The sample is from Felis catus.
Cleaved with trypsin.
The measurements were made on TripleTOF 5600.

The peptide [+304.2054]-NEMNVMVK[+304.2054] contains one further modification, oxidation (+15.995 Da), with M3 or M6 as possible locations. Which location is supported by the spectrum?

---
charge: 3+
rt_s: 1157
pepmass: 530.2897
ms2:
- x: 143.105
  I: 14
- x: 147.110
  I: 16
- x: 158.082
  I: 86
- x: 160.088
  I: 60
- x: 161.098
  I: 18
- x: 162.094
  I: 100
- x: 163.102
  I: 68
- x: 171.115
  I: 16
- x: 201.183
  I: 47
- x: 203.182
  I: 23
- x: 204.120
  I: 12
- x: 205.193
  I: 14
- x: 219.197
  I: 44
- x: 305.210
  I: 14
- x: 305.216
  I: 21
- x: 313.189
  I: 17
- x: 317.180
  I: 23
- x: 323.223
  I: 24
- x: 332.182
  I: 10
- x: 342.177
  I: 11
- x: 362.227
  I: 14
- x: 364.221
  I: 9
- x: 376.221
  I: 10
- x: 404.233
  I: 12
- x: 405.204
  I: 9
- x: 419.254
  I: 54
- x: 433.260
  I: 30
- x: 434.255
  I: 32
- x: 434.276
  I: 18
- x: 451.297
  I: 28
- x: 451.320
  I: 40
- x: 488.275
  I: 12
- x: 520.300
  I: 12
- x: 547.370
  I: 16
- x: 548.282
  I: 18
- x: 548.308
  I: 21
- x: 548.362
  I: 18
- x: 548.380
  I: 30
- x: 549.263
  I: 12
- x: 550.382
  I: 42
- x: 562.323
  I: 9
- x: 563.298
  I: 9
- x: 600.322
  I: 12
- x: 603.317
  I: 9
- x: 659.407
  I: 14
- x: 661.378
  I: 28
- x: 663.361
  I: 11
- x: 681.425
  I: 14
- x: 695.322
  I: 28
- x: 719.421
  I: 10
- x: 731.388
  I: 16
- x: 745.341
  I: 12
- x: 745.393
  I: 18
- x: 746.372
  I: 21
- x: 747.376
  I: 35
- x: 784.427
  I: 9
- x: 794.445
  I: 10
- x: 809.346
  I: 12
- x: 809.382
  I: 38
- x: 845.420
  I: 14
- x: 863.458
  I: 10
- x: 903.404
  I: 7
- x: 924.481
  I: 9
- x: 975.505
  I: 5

y_3 at 681.425, b_3 at 695.322 and b_4 at 809.382 can be matched with the modification on M3, but not with it on M6. [+304.2054]-NEM[+15.9949]NVMVK[+304.2054], modified at M3.

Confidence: firm
Ion assignments:
419.254  b_1
550.382  y_2
451.320  y_1
809.382  b_4
695.322  b_3
548.308  b_2
681.425  y_3
305.210  intact tag
520.300  a_2